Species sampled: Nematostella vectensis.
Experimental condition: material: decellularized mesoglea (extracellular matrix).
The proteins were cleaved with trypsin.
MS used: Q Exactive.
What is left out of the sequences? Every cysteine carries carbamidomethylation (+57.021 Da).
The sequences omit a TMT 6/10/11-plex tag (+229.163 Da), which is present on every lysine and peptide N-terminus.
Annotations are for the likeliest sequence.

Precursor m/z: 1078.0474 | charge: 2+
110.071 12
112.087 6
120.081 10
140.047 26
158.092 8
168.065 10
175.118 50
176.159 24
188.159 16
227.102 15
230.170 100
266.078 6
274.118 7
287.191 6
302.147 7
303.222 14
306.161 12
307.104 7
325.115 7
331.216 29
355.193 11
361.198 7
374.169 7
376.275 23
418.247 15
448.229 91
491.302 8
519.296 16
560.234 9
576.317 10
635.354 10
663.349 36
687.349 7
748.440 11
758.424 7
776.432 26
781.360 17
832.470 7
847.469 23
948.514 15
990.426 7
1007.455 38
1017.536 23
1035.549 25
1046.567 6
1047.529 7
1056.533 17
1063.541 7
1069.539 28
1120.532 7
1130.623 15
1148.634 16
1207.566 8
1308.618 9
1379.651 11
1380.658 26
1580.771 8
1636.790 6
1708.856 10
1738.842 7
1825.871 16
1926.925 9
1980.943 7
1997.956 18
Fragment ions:
112.087: immonium R-NH3
120.081: immonium F
158.092: y1-NH3
175.118: y1
227.102: int PE
230.170: tag ion
274.118: int SW
303.222: a1
331.216: b1
361.198: y2
374.169: int PEF
418.247: b2
448.229: y3
491.302: a3
519.296: b3
560.234: int PEFAD
576.317: b4
635.354: a5
663.349: b5
748.440: a6
758.424: b6-H2O
776.432: b6
781.360: y6
847.469: b7
948.514: b8
990.426: y8-NH3
1007.455: y8
1017.536: b9-H2O
1035.549: b9
1069.539: p-NH3 2+
1120.532: y9
1130.623: b10-H2O
1148.634: b10
1207.566: y10
1308.618: y11
1379.651: y12
1636.790: y15
Top hit: TSTGSIATSIPEFADSWR
Match confidence: firm, 99%
PTMs: only the fixed ones
Chemical formula: C92[13C]4H148N23[15N]O32
Monoisotopic mass: 2154.0796 Da
Precursor error: +0.3 ppm
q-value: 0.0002
From protein: Uncharacterized protein (NEMVEDRAFT_v1g203270, A7RWN6)
Protein's organism: Nematostella vectensis
Observed mass: 2154.080 Da
Order not fixed by the main ion series: P11-E12, F13-D15